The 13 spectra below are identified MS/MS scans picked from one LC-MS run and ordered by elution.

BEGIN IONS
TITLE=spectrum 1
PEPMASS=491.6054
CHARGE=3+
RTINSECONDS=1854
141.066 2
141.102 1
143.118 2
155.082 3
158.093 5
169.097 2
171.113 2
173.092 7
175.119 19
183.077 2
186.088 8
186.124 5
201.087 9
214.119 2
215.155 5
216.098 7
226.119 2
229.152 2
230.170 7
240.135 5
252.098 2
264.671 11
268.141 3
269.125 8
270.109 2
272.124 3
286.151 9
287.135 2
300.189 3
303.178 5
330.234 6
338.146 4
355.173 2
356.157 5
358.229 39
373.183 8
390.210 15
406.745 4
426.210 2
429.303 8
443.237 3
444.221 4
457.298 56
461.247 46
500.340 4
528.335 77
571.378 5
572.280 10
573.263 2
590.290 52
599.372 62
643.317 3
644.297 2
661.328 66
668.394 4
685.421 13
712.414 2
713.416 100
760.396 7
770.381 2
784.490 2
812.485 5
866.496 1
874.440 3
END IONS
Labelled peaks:
175.119 → y1
303.178 → y2
390.210 → y3
461.247 → y4
590.290 → y5
661.328 → y6
760.396 → y7
874.440 → y8
358.229 → b1
457.298 → b2
528.335 → b3
599.372 → b4
713.416 → b5
812.485 → b6
158.093 → y1-NH3
286.151 → y2-NH3
373.183 → y3-NH3
443.237 → y4-H2O
444.221 → y4-NH3
572.280 → y5-H2O
573.263 → y5-NH3
287.135 → y5-NH3++
643.317 → y6-H2O
644.297 → y6-NH3
866.496 → b7-NH3
330.234 → a1
429.303 → a2
500.340 → a3
571.378 → a4
685.421 → a5
784.490 → a6
143.118 → internal VA-CO
171.113 → internal VA
173.092 → internal AE-CO
183.077 → internal AE-H2O
186.088 → internal AN
186.124 → internal NV-CO
201.087 → internal AE
214.119 → internal NV
216.098 → internal SQ
272.124 → internal AEA
230.170 → tag ion
Best hit: (tmt)-QVAANVAEASQR
Confidence: 0.99

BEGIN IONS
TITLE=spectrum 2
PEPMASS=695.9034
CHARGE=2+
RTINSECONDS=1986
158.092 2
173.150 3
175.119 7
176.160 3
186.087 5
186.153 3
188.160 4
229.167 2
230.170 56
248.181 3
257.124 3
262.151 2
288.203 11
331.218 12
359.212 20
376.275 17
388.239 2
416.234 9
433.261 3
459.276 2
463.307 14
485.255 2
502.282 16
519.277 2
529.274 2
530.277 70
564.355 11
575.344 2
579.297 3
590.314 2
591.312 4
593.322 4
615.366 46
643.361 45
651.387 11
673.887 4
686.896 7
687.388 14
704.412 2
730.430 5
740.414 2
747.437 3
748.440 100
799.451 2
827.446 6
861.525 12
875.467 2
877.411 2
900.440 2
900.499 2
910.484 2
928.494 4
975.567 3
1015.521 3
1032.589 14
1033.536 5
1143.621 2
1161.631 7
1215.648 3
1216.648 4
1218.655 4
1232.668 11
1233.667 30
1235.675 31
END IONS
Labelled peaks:
376.275 → y1
463.307 → y2
564.355 → y3
651.387 → y4
748.440 → y5
861.525 → y6
975.567 → y7
1032.589 → y8
359.212 → b1
416.234 → b2
530.277 → b3
643.361 → b4
740.414 → b5
827.446 → b6
928.494 → b7
1015.521 → b8
730.430 → y5-H2O
910.484 → b7-H2O
331.218 → a1
388.239 → a2
502.282 → a3
615.366 → a4
799.451 → a6
900.499 → a7
686.896 → precursor-H2O++
687.388 → precursor-NH3++
230.170 → tag ion
Best hit: (tmt)-EGNLPSTSK(tmt)
Confidence: 0.99

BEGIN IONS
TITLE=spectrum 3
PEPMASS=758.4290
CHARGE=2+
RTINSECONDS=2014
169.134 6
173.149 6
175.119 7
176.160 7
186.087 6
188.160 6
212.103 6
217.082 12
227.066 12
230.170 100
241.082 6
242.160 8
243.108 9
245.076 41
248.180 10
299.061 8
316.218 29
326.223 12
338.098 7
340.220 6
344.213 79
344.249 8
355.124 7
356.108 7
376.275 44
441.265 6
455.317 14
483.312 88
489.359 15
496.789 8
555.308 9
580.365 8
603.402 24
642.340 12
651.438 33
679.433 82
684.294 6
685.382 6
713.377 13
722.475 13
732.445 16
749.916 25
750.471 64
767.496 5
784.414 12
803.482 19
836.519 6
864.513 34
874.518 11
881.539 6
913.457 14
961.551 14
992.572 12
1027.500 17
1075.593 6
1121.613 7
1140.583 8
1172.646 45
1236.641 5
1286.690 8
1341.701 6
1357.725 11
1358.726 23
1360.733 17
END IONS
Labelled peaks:
376.275 → y1
489.359 → y2
603.402 → y3
732.445 → y4
803.482 → y5
874.518 → y6
961.551 → y7
1075.593 → y8
1172.646 → y9
344.213 → b1
441.265 → b2
555.308 → b3
642.340 → b4
713.377 → b5
784.414 → b6
913.457 → b7
1027.500 → b8
1140.583 → b9
316.218 → a1
685.382 → a5
749.916 → precursor-NH3++
230.170 → tag ion
Best hit: (tmt)-NPNSAAENIK(tmt)
Confidence: 0.99

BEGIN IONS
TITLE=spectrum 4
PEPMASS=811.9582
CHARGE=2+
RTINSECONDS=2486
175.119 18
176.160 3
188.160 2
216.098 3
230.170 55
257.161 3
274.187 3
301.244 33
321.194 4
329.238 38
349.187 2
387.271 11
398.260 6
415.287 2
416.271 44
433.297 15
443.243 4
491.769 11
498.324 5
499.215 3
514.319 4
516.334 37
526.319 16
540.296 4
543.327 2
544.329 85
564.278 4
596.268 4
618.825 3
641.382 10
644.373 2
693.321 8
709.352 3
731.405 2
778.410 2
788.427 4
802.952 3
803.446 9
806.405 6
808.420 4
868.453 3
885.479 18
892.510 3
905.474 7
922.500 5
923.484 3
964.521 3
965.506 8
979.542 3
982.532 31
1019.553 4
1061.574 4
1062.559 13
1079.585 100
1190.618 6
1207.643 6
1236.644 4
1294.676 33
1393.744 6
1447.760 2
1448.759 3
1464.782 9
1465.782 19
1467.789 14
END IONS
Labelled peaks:
175.119 → y1
274.187 → y2
387.271 → y3
644.373 → y5
731.405 → y6
788.427 → y7
885.479 → y8
443.243 → y8++
982.532 → y9
491.769 → y9++
1079.585 → y10
540.296 → y10++
1207.643 → y11
1294.676 → y12
329.238 → b1
416.271 → b2
544.329 → b3
641.382 → b4
892.510 → b7
979.542 → b8
1236.644 → b10
257.161 → y2-NH3
868.453 → y8-NH3
964.521 → y9-H2O
965.506 → y9-NH3
1061.574 → y10-H2O
1062.559 → y10-NH3
1190.618 → y11-NH3
398.260 → b2-H2O
526.319 → b3-H2O
301.244 → a1
516.334 → a3
802.952 → precursor-H2O++
803.446 → precursor-NH3++
216.098 → internal SQ
349.187 → internal PPPG
499.215 → internal PGSQE
564.278 → internal PPPGSQ
596.268 → internal PPGSQE
230.170 → tag ion
Best hit: (tmt)-VSQPPPGSQELVR
Confidence: 0.99

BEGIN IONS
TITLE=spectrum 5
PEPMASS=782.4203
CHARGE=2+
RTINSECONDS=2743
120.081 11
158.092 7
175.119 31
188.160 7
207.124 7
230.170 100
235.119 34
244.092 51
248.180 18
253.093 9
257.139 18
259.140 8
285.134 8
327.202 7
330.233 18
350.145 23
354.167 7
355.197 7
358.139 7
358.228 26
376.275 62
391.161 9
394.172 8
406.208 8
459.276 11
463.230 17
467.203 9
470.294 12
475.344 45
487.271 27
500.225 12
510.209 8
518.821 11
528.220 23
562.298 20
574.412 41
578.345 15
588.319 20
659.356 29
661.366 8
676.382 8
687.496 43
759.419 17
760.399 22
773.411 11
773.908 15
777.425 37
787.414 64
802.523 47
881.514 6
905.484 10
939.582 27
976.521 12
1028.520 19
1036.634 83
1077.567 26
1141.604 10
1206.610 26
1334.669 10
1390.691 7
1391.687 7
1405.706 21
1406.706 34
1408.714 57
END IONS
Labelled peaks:
175.119 → y1
777.425 → y7
905.484 → y8
976.521 → y9
1077.567 → y10
1206.610 → y11
358.228 → b1
487.271 → b2
588.319 → b3
659.356 → b4
787.414 → b5
1028.520 → b8
1141.604 → b9
158.092 → y1-NH3
259.140 → y2-NH3
406.208 → y3-NH3
759.419 → y7-H2O
760.399 → y7-NH3
330.233 → a1
459.276 → a2
773.411 → precursor-H2O++
773.908 → precursor-NH3++
355.197 → internal PSGL
120.081 → immonium F
230.170 → tag ion
Best hit: (tmt)-QETAQPSGLFTR
Confidence: 0.99

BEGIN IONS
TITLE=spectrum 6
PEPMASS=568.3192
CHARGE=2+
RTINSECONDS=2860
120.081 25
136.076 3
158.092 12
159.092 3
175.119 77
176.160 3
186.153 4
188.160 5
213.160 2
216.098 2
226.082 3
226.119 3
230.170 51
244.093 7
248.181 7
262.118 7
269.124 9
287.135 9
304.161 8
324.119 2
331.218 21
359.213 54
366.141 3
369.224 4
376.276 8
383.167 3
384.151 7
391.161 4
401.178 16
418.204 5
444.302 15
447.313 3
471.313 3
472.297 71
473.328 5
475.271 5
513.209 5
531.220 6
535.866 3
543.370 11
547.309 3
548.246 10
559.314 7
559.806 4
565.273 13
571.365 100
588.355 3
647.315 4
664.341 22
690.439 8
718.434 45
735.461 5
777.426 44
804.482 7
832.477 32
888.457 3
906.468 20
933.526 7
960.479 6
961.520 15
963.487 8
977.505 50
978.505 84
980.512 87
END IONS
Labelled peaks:
175.119 → y1
304.161 → y2
418.204 → y3
565.273 → y4
664.341 → y5
777.426 → y6
359.213 → b1
472.297 → b2
571.365 → b3
718.434 → b4
832.477 → b5
961.520 → b6
158.092 → y1-NH3
287.135 → y2-NH3
401.178 → y3-NH3
548.246 → y4-NH3
647.315 → y5-NH3
331.218 → a1
444.302 → a2
543.370 → a3
690.439 → a4
804.482 → a5
933.526 → a6
559.314 → precursor-H2O++
559.806 → precursor-NH3++
213.160 → internal IV
216.098 → internal NE-CO
226.082 → internal NE-H2O
244.093 → internal NE
262.118 → internal FN
391.161 → internal FNE
120.081 → immonium F
230.170 → tag ion
Best hit: (tmt)-EIVFNER
Confidence: 0.99

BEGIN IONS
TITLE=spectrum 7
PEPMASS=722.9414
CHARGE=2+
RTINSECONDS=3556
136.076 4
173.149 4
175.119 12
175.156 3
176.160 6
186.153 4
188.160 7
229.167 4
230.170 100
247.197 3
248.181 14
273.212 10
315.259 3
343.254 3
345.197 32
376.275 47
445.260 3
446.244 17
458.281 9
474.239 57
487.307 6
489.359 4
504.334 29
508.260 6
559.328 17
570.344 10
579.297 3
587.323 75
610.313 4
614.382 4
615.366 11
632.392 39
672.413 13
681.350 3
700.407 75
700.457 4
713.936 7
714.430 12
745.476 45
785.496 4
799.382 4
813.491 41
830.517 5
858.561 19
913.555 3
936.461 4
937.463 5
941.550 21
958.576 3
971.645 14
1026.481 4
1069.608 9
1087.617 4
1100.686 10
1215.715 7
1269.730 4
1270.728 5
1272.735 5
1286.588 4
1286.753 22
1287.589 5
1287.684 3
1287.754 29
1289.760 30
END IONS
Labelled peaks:
376.275 → y1
504.334 → y2
632.392 → y3
745.476 → y4
858.561 → y5
971.645 → y6
1100.686 → y7
345.197 → b1
474.239 → b2
587.323 → b3
700.407 → b4
813.491 → b5
941.550 → b6
1069.608 → b7
487.307 → y2-NH3
614.382 → y3-H2O
615.366 → y3-NH3
446.244 → a2
559.328 → a3
672.413 → a4
785.496 → a5
913.555 → a6
713.936 → precursor-H2O++
714.430 → precursor-NH3++
230.170 → tag ion
Best hit: (tmt)-DELIIQQK(tmt)
Confidence: 0.99

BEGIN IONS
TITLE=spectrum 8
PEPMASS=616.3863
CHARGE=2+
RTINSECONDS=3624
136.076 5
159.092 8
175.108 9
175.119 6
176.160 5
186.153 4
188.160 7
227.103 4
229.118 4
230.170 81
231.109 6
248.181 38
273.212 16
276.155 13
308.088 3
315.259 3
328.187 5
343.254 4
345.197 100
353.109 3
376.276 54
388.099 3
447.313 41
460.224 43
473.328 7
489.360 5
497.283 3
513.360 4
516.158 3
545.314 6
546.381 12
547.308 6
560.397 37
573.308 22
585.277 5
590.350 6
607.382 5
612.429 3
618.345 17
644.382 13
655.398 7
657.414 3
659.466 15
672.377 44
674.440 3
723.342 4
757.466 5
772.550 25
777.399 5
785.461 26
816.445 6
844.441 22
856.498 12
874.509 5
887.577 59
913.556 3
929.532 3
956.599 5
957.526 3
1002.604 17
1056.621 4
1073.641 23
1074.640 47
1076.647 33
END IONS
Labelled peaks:
376.276 → y1
447.313 → y2
560.397 → y3
659.466 → y4
772.550 → y5
887.577 → y6
345.197 → b1
460.224 → b2
573.308 → b3
672.377 → b4
785.461 → b5
856.498 → b6
545.314 → a3
644.382 → a4
757.466 → a5
607.382 → precursor-H2O++
229.118 → internal DL
328.187 → internal DLV
230.170 → tag ion
Best hit: (tmt)-DDLVIAK(tmt)
Confidence: 0.99

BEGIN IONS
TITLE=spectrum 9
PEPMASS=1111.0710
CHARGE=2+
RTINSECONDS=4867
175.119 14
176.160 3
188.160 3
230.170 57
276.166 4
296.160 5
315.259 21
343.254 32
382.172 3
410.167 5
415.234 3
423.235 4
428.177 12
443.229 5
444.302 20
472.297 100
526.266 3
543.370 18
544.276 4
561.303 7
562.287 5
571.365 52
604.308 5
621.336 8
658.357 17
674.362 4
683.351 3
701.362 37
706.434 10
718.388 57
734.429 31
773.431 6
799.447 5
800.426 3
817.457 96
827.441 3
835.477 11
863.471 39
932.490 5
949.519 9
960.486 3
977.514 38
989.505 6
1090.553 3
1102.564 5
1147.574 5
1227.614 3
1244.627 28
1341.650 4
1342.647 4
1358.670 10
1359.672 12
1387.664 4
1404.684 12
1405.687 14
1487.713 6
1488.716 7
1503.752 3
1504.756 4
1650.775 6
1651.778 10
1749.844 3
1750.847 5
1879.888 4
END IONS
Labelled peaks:
175.119 → y1
276.166 → y2
423.235 → y3
621.336 → y5
718.388 → y6
817.457 → y7
932.490 → y8
989.505 → y9
1090.553 → y10
1147.574 → y11
1244.627 → y12
1358.670 → y13
1487.713 → y14
1650.775 → y15
1749.844 → y16
343.254 → b1
472.297 → b2
571.365 → b3
734.429 → b4
863.471 → b5
977.514 → b6
1404.684 → b11
1503.752 → b12
604.308 → y5-NH3
701.362 → y6-NH3
799.447 → y7-H2O
800.426 → y7-NH3
1341.650 → y13-NH3
960.486 → b6-NH3
1387.664 → b11-NH3
315.259 → a1
444.302 → a2
543.370 → a3
706.434 → a4
835.477 → a5
949.519 → a6
1102.564 → precursor-NH3++
296.160 → internal PPT
428.177 → internal PGTGD
443.229 → internal PPTF
544.276 → internal PPTFT
230.170 → tag ion
1342.647 → y13-NH3 isotope
1359.672 → y13 isotope
1405.687 → b11 isotope
1488.716 → y14 isotope
1504.756 → b12 isotope
1651.778 → y15 isotope
1750.847 → y16 isotope
Best hit: (tmt)-LEVYENPGTGDVPPTFTR
Confidence: 0.99

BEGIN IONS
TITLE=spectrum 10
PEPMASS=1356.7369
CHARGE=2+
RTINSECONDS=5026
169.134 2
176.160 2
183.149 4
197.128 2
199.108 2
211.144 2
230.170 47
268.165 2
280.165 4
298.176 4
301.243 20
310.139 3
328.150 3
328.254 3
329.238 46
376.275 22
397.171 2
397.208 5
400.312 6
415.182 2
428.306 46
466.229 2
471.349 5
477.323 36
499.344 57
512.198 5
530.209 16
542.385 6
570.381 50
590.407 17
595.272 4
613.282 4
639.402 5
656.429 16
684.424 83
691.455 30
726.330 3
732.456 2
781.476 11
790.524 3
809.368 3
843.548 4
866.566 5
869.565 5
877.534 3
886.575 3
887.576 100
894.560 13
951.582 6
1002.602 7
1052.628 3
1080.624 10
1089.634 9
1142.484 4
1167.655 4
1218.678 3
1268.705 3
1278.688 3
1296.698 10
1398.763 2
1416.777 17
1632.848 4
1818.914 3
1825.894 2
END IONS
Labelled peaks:
376.275 → y1
477.323 → y2
590.407 → y3
691.455 → y4
790.524 → y5
887.576 → y6
1002.602 → y7
1089.634 → y8
1218.678 → y9
1416.777 → y11
1632.848 → y13
1818.914 → y15
329.238 → b1
428.306 → b2
499.344 → b3
570.381 → b4
684.424 → b5
781.476 → b6
894.560 → b7
951.582 → b8
1080.624 → b9
1167.655 → b10
1296.698 → b11
1825.894 → b16
869.565 → y6-H2O
1398.763 → y11-H2O
877.534 → b7-NH3
1278.688 → b11-H2O
301.243 → a1
400.312 → a2
471.349 → a3
542.385 → a4
656.429 → a5
866.566 → a7
1052.628 → a9
1268.705 → a11
169.134 → internal PV-CO
183.149 → internal PI-CO
197.128 → internal PV
199.108 → internal PT
211.144 → internal PI
268.165 → internal PIG
280.165 → internal PVT-H2O
298.176 → internal PVT
310.139 → internal EPT-H2O
328.150 → internal EPT
397.208 → internal PIGE
415.182 → internal SEPT
530.209 → internal PTESD
613.282 → internal PIGESE
230.170 → tag ion
Best hit: (tmt)-VVAANPIGESEPTESDPVTITK(tmt)
Confidence: 0.99

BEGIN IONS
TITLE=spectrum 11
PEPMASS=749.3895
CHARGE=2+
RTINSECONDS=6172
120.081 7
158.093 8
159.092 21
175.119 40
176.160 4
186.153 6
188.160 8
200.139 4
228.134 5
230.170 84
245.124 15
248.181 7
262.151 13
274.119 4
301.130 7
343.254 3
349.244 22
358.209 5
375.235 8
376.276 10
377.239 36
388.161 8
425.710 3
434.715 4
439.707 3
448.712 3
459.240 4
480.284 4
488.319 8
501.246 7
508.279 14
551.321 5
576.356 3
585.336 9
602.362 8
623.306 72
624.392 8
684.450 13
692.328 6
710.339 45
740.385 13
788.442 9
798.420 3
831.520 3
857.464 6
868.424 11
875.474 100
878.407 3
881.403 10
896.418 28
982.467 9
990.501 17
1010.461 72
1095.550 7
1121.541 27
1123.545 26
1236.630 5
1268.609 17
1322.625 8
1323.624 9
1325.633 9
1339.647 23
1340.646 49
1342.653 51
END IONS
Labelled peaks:
175.119 → y1
262.151 → y2
375.235 → y3
488.319 → y4
602.362 → y5
788.442 → y6
875.474 → y7
990.501 → y8
1121.541 → y9
377.239 → b1
508.279 → b2
623.306 → b3
710.339 → b4
896.418 → b5
1010.461 → b6
1123.545 → b7
1236.630 → b8
158.093 → y1-NH3
245.124 → y2-NH3
358.209 → y3-NH3
585.336 → y5-NH3
857.464 → y7-H2O
692.328 → b4-H2O
878.407 → b5-H2O
349.244 → a1
480.284 → a2
868.424 → a5
982.467 → a6
1095.550 → a7
740.385 → precursor-H2O++
200.139 → internal NL-CO
228.134 → internal NL
274.119 → internal SW
301.130 → internal WN
388.161 → internal SWN
501.246 → internal SWNL
120.081 → immonium F
159.092 → immonium W
230.170 → tag ion
Best hit: (tmt)-FMDSWNLISR
Confidence: 0.99

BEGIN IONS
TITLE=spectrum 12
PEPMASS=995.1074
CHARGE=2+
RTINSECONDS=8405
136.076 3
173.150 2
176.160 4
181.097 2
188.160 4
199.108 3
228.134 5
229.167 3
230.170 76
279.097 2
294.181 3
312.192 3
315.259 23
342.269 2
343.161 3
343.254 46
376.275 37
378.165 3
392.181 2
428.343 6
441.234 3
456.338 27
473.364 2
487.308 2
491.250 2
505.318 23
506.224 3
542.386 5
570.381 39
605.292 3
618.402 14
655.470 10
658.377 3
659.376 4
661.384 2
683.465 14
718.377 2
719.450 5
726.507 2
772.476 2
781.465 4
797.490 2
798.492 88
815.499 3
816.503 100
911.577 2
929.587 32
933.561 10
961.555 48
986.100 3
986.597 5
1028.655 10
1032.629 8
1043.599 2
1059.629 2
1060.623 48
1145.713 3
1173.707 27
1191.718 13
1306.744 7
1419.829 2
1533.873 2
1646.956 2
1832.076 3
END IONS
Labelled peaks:
376.275 → y1
505.318 → y2
618.402 → y3
719.450 → y4
816.503 → y5
929.587 → y6
1028.655 → y7
1191.718 → y8
1306.744 → y9
1419.829 → y10
1533.873 → y11
1646.956 → y12
343.254 → b1
456.338 → b2
570.381 → b3
683.465 → b4
798.492 → b5
961.555 → b6
1060.623 → b7
1173.707 → b8
487.308 → y2-H2O
911.577 → y6-H2O
781.465 → b5-NH3
1043.599 → b7-NH3
315.259 → a1
428.343 → a2
542.386 → a3
655.470 → a4
933.561 → a6
1032.629 → a7
1145.713 → a8
986.100 → precursor-H2O++
986.597 → precursor-NH3++
181.097 → internal PT-H2O
199.108 → internal PT
228.134 → internal LN
279.097 → internal DY
294.181 → internal LPT-H2O
312.192 → internal LPT
343.161 → internal NLD
378.165 → internal DYV
392.181 → internal LDY
441.234 → internal PTIE
491.250 → internal LDYV
506.224 → internal NLDY
136.076 → immonium Y
230.170 → tag ion
Best hit: (tmt)-LLNLDYVLPTIEK(tmt)
Confidence: 0.99

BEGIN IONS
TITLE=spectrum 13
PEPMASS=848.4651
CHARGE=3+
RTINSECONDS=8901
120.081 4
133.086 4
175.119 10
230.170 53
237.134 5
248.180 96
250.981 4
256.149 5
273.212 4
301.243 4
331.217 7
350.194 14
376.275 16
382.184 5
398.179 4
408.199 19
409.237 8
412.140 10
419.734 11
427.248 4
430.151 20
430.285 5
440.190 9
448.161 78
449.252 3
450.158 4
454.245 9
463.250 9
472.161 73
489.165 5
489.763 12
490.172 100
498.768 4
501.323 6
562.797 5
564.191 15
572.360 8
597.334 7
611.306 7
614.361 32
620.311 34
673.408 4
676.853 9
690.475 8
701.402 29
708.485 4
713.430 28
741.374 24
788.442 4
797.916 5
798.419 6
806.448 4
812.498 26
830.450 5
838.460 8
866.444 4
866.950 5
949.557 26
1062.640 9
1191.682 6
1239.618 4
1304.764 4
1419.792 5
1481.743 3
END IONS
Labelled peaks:
175.119 → y1
614.361 → y5
713.430 → y6
812.498 → y7
949.557 → y8
1062.640 → y9
1191.682 → y10
1304.764 → y11
1419.792 → y12
331.217 → b1
430.285 → b2
501.323 → b3
572.360 → b4
701.402 → b5
838.460 → b6
419.734 → b6++
463.250 → b7++
498.768 → b8++
562.797 → b9++
1239.618 → b10
620.311 → b10++
676.853 → b11++
1481.743 → b12
741.374 → b12++
797.916 → b13++
866.444 → b14++
597.334 → y5-NH3
454.245 → b7-H2O++
489.763 → b8-H2O++
611.306 → b10-H2O++
673.408 → a5
230.170 → tag ion
798.419 → b13++ isotope
866.950 → b14++ isotope
Best hit: (tmt)-TVAAEHSAQDLEIHVVPTLQR
Confidence: 0.99

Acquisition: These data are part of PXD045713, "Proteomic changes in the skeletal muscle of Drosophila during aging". The specimen is from Drosophila melanogaster. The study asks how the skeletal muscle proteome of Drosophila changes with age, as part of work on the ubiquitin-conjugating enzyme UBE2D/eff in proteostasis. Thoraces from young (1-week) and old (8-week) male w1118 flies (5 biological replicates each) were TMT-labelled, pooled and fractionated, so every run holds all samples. Conditions of this sample: run type: fraction series; strain: w1118; material: thorax (skeletal muscle), male; mixed conditions: age 1 week and 8 weeks; fraction: 12. Digestion of the proteins employed trypsin. MS/MS on Orbitrap Fusion, fragmentation by HCD.